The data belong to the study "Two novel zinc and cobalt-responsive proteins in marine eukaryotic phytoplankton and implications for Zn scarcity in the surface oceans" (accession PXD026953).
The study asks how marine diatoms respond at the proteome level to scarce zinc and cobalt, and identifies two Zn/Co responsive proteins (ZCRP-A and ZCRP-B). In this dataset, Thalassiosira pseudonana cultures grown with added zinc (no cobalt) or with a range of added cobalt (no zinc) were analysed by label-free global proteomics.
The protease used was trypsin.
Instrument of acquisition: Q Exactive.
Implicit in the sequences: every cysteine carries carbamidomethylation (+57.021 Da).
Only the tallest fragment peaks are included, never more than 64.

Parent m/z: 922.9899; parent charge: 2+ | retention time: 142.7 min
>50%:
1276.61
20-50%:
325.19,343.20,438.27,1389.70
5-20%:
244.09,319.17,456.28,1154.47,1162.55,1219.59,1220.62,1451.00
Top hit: GAITIIGGGDSVAATELSGR (0.90)
Formula: C77H133N23O29; Calculated mass: 1843.9640 Da; Explained intensity: 81%; Cleavages seen: 5 of 19; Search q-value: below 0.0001; Source protein: Phosphoglycerate kinase (THAPS_270304, B5YN92); Residues the ladder does not order: G1-T4, G8-L17, S18-R20
Ions assigned: 319.17 is y3; 325.19 is b4-H2O; 343.20 is b4; 438.27 is b5-H2O; 456.28 is b5; 1219.59 is y13; 1276.61 is y14; 1389.70 is y15